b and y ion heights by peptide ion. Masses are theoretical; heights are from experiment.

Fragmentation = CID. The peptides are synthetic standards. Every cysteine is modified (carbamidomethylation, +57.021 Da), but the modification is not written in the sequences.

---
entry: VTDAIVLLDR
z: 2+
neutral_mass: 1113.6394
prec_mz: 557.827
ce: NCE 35
moz: [175.119, 201.123, 290.146, 316.150, 387.187, 403.230, 500.271, 508.293, 516.314, 599.340, 615.382, 712.424, 728.466, 799.504, 825.508, 914.531, 940.535, 1015.578]
RelativeIntensity: [0.04, 0.08, 0.28, 0.06, 0.20, 0.42, 0.52, 0.01, 0.52, 0.30, 1.00, 0.30, 0.32, 0.09, 0.26, 0.42, 0.03, 0.04]
annotation: ["y1", "b2", "y2", "b3", "b4", "y3", "b5", "y9++", "y4", "b6", "y5", "b7", "y6", "y7", "b8", "y8", "b9", "y9"]

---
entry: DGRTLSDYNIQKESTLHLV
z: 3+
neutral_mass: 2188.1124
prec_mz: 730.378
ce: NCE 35
moz: [215.606, 231.170, 272.148, 329.157, 368.229, 399.721, 430.204, 454.709, 463.769, 481.313, 511.731, 527.798, 543.289, 568.273, 582.361, 584.340, 630.321, 632.302, 641.362, 669.393, 696.349, 722.893, 745.348, 760.871, 780.407, 798.436, 804.387, 823.923, 854.910, 880.465, 908.411, 911.453, 926.531, 930.989, 979.982, 1009.039, 1022.454, 1036.524, 1037.550, 1054.589, 1135.538, 1167.673, 1263.596]
RelativeIntensity: [0.06, 0.06, 0.06, 0.06, 0.17, 0.03, 0.03, 0.06, 0.06, 0.06, 0.14, 0.09, 0.17, 0.17, 0.11, 0.20, 0.26, 0.11, 0.17, 0.23, 0.09, 0.14, 0.51, 0.09, 0.14, 0.26, 0.09, 0.14, 0.23, 0.09, 0.26, 1.00, 0.26, 0.06, 0.77, 0.06, 0.43, 0.11, 0.11, 0.17, 0.34, 0.06, 0.31]
annotation: ["b4++", "y2", "b5++", "b3", "y3", "y7++", "b4", "b8++", "y8++", "y4", "b9++", "y9++", "b5", "b10++", "y5", "y10++", "b6", "b11++", "y11++", "y6", "b12++", "y12++", "b7", "b13++", "y13++", "y7", "b14++", "y14++", "b15++", "y15++", "b8", "b16++", "y8", "y16++", "b17++", "y17++", "b9", "b18++", "y18++", "y9", "b10", "y10", "b11"]

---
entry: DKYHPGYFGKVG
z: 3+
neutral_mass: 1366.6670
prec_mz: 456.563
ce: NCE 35
moz: [175.108, 244.129, 254.150, 272.629, 321.156, 335.682, 349.666, 360.224, 407.193, 412.719, 431.198, 481.248, 504.732, 507.293, 533.243, 544.251, 562.780, 597.291, 646.825, 670.356, 727.377, 824.430]
RelativeIntensity: [0.05, 0.01, 0.01, 0.02, 0.01, 0.03, 0.06, 0.05, 0.04, 1.00, 0.22, 0.01, 0.03, 0.08, 0.04, 0.50, 0.15, 0.28, 0.02, 0.08, 0.05, 0.09]
annotation: ["y2", "b2", "y5++", "b4++", "b5++", "y6++", "b6++", "y4", "b3", "y8++", "b7++", "y9++", "b8++", "y5", "b9++", "b4", "y10++", "b10++", "b11++", "y6", "y7", "y8"]

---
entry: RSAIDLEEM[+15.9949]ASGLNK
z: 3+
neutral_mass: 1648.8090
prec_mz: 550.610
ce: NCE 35
moz: [244.140, 259.650, 261.156, 272.148, 315.178, 328.690, 368.687, 374.240, 393.211, 428.262, 431.261, 433.208, 457.733, 497.729, 518.293, 531.250, 543.289, 566.769, 589.330, 610.285, 611.785, 638.796, 656.373, 668.327, 695.338, 703.845, 736.366, 747.361, 752.359, 785.415, 865.408, 914.458, 994.451]
RelativeIntensity: [0.09, 0.03, 0.32, 0.03, 0.05, 0.12, 0.21, 0.09, 0.39, 0.15, 0.45, 0.50, 0.36, 0.14, 0.70, 1.00, 0.29, 0.71, 0.50, 0.48, 0.11, 0.27, 0.36, 0.05, 0.83, 0.14, 0.38, 0.03, 0.86, 0.55, 0.23, 0.15, 0.05]
annotation: ["b2", "y5++", "y2", "b5++", "b3", "b6++", "y7++", "y3", "b7++", "b4", "y4", "y8++", "b8++", "y9++", "y5", "b9++", "b5", "b10++", "y6", "b11++", "y11++", "b12++", "b6", "y12++", "b13++", "y13++", "y7", "y14++", "b14++", "b7", "y8", "b8", "y9"]

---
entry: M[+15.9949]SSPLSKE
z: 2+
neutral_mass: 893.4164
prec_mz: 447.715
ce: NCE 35
moz: [148.060, 235.075, 276.155, 287.166, 322.107, 330.682, 363.187, 374.198, 419.159, 476.271, 532.244, 573.324, 619.276, 660.356, 747.388]
RelativeIntensity: [0.13, 0.67, 0.20, 0.20, 0.28, 0.07, 0.43, 0.13, 0.09, 0.09, 0.20, 1.00, 0.13, 0.48, 0.26]
annotation: ["y1", "b2", "y2", "y5++", "b3", "y6++", "y3", "y7++", "b4", "y4", "b5", "y5", "b6", "y6", "y7"]

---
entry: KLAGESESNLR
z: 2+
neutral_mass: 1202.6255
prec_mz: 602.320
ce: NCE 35
moz: [175.119, 242.186, 288.203, 313.223, 353.180, 370.245, 402.246, 481.731, 489.278, 499.287, 515.264, 538.273, 586.320, 618.321, 705.353, 715.362, 802.394, 834.395, 891.417, 916.437, 962.454, 1029.521, 1075.538]
RelativeIntensity: [0.02, 0.09, 0.03, 0.06, 0.02, 0.03, 0.04, 0.08, 0.27, 0.14, 0.01, 0.18, 0.10, 0.10, 0.37, 0.09, 0.01, 0.09, 0.41, 0.03, 1.00, 0.04, 0.48]
annotation: ["y1", "b2", "y2", "b3", "y6++", "b4", "y3", "y9++", "y4", "b5", "b10++", "y10++", "b6", "y5", "y6", "b7", "b8", "y7", "y8", "b9", "y9", "b10", "y10"]

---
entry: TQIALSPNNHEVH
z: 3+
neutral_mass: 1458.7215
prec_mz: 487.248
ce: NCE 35
moz: [156.077, 230.114, 255.145, 343.198, 414.235, 423.696, 467.212, 523.754, 527.319, 559.273, 603.299, 614.351, 615.815, 652.833, 846.385]
RelativeIntensity: [0.31, 0.31, 0.02, 0.09, 0.02, 0.07, 0.12, 0.19, 0.02, 0.49, 0.01, 0.01, 1.00, 0.02, 0.03]
annotation: ["y1", "b2", "y2", "b3", "b4", "y7++", "y8++", "y9++", "b5", "y10++", "b11++", "b6", "y11++", "b12++", "y7"]

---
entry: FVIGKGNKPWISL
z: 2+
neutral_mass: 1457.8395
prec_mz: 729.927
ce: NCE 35
moz: [219.134, 247.144, 332.218, 360.228, 417.250, 471.282, 518.297, 521.806, 545.345, 550.317, 564.322, 602.366, 606.859, 615.350, 620.864, 656.393, 664.380, 716.409, 743.445, 844.504, 857.488, 914.509, 941.557, 1042.604, 1099.626, 1127.636, 1212.710, 1240.720]
RelativeIntensity: [0.18, 0.24, 0.02, 0.07, 0.05, 0.02, 0.03, 0.05, 0.09, 0.23, 0.04, 0.06, 1.00, 0.42, 0.32, 0.11, 0.28, 0.12, 0.08, 0.45, 0.08, 0.63, 0.04, 0.11, 0.37, 0.13, 0.18, 0.07]
annotation: ["y2", "b2", "y3", "b3", "b4", "b9++", "y4", "y9++", "b5", "y10++", "b10++", "b6", "y11++", "y5", "b11++", "y12++", "b12++", "b7", "y6", "b8", "y7", "y8", "b9", "y9", "y10", "b10", "y11", "b11"]

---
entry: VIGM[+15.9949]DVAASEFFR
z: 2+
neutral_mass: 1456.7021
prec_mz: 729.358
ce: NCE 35
moz: [213.160, 270.181, 322.187, 417.217, 469.256, 532.244, 594.771, 598.298, 623.282, 631.312, 679.824, 685.330, 702.349, 756.367, 773.386, 827.405, 860.418, 926.473, 989.461, 1041.500, 1136.529, 1188.535, 1245.557, 1283.598]
RelativeIntensity: [0.01, 0.03, 0.06, 0.05, 0.15, 0.11, 0.06, 0.21, 0.23, 0.20, 0.16, 0.45, 0.17, 0.50, 0.13, 1.00, 0.04, 0.25, 0.05, 0.27, 0.04, 0.04, 0.46, 0.05]
annotation: ["b2", "b3", "y2", "b4", "y3", "b5", "y10++", "y4", "y11++", "b6", "y12++", "y5", "b7", "y6", "b8", "y7", "b9", "y8", "b10", "y9", "b11", "y10", "y11", "b12"]

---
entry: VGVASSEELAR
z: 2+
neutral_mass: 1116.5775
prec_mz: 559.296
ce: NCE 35
moz: [175.119, 246.156, 256.166, 327.203, 359.240, 396.198, 414.235, 431.717, 481.251, 488.283, 501.267, 509.762, 617.325, 630.309, 704.357, 759.352, 791.389, 862.427, 872.436, 943.473, 961.495, 1018.516]
RelativeIntensity: [0.04, 0.11, 0.21, 0.19, 0.10, 0.12, 0.09, 0.02, 0.28, 0.17, 0.10, 0.08, 0.24, 0.04, 0.55, 0.04, 1.00, 0.89, 0.08, 0.07, 0.07, 0.10]
annotation: ["y1", "y2", "b3", "b4", "y3", "y7++", "b5", "y8++", "y9++", "y4", "b6", "y10++", "y5", "b7", "y6", "b8", "y7", "y8", "b9", "b10", "y9", "y10"]

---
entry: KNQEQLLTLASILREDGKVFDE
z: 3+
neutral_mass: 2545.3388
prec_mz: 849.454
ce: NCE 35
moz: [243.145, 263.087, 314.656, 371.204, 405.187, 410.156, 469.709, 478.264, 500.246, 509.224, 534.806, 570.325, 604.301, 613.841, 628.305, 637.319, 660.843, 670.383, 694.341, 704.359, 726.925, 739.878, 741.389, 796.420, 804.975, 809.368, 854.473, 869.497, 903.486, 927.010, 938.410, 955.521, 960.028, 1019.568, 1024.057, 1069.102, 1088.578, 1094.511, 1139.642, 1142.637, 1152.608, 1200.150, 1207.595, 1209.629, 1226.674, 1320.679, 1339.758, 1407.711, 1452.842, 1478.749]
RelativeIntensity: [0.02, 0.06, 0.01, 0.04, 0.03, 0.08, 0.06, 0.02, 0.07, 0.07, 0.03, 0.06, 0.04, 0.09, 0.08, 0.15, 0.11, 0.09, 0.30, 0.17, 0.16, 0.14, 0.10, 0.22, 0.28, 0.15, 0.05, 0.14, 0.20, 0.74, 0.11, 0.27, 0.21, 0.58, 0.21, 0.55, 0.20, 0.15, 0.07, 0.26, 0.28, 0.41, 0.11, 1.00, 0.03, 0.04, 0.08, 0.05, 0.05, 0.03]
annotation: ["b2", "y2", "b5++", "b3", "y7++", "y3", "y8++", "b8++", "b4", "y4", "b9++", "b10++", "y10++", "b11++", "b5", "y5", "y11++", "b12++", "y6", "y12++", "b13++", "y13++", "b6", "y14++", "b14++", "y7", "b7", "b15++", "y16++", "b16++", "y8", "b8", "y17++", "b18++", "y18++", "b19++", "y19++", "y9", "b10", "b20++", "y20++", "b21++", "y10", "y21++", "b11", "y11", "b12", "y12", "b13", "y13"]

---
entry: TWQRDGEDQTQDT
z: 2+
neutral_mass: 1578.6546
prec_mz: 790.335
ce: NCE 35
moz: [288.134, 363.151, 416.193, 464.199, 558.739, 572.294, 592.257, 609.263, 646.771, 673.292, 687.321, 707.284, 730.805, 739.811, 744.342, 836.327, 873.385, 893.348, 988.412, 1008.375, 1116.470, 1164.476, 1217.518, 1292.535, 1345.577]
RelativeIntensity: [0.07, 0.04, 0.02, 0.08, 0.03, 0.13, 0.07, 0.07, 0.14, 0.31, 0.11, 0.09, 1.00, 0.03, 0.05, 0.01, 0.30, 0.06, 0.23, 0.07, 0.39, 0.09, 0.22, 0.12, 0.06]
annotation: ["b2", "y3", "b3", "y4", "b9++", "b4", "y5", "b10++", "y11++", "b11++", "b5", "y6", "b12++", "y12++", "b6", "y7", "b7", "y8", "b8", "y9", "b9", "y10", "b10", "y11", "b11"]